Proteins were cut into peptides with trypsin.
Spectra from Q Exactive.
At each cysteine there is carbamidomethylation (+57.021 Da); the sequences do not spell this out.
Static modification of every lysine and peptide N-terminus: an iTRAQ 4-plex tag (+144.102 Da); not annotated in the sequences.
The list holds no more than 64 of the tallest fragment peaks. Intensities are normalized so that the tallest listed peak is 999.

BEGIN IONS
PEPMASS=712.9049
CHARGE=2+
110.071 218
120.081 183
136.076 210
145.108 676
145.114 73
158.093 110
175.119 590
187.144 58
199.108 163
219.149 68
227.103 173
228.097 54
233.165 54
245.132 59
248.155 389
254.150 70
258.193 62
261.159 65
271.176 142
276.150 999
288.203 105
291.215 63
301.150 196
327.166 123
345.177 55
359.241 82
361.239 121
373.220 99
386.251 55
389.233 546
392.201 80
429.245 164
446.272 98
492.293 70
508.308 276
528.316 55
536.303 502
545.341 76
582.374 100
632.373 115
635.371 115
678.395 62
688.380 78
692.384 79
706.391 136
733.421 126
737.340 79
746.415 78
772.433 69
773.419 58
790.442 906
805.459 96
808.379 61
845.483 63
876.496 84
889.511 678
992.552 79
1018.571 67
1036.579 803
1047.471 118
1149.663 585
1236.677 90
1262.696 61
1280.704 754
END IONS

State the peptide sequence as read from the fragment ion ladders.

Precursor neutral mass is 1423.795 Da (m/z 712.9049, charge state 2+).

The y series is read from the C-terminus and starts from water plus a proton (19.018):
y1 175.119: +156.101 = R
y2 288.203: +113.084 = L/I
y4 446.272: +158.069 = possibly A + S, or G + T (order not shown)
y5 545.341: +99.069 = V
y6 632.373: +87.032 = S
y7 733.421: +101.048 = T
y8 790.442: +57.021 = G
y9 889.511: +99.069 = V
y11 1149.663: +260.152 = possibly F + L/I (order not shown)
What remains between the final y ion and the whole peptide (MH+)? 275.14 = M with the terminal +144.10

b ions read from the N-terminal end; the starting point is a proton (1.007):
b1 276.150: +275.143 = M with the terminal +144.10
b2 389.233: +113.083 = L/I
b3 536.303: +147.070 = F
b4 635.371: +99.068 = V

Partial sequence: MLFVGTSV(158.069 Da)LR. Mass does not tell L from I, so L stands for either.

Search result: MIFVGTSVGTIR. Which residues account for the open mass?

158.069: GT, 158.069 by calculation
Peptide mass: 1423.798 Da (calculated).

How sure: 99%
Fragment ions: 120.08 = imm. F; 145.11 = cleaved tag; 158.09 = y1-NH3; 175.12 = y1; 233.17 = internal IF-CO; 248.16 = a1; 261.16 = internal IF; 271.18 = y2-NH3; 276.15 = b1; 288.20 = y2; 345.18 = internal VGTS; 361.24 = a2; 389.23 = b2; 429.25 = y4-NH3; 446.27 = y4; 508.31 = a3; 528.32 = y5-NH3; 536.30 = b3; 545.34 = y5; 632.37 = y6; 635.37 = b4; 733.42 = y7; 772.43 = y8-H2O; 773.42 = y8-NH3; 790.44 = y8; 889.51 = y9; 1149.66 = y11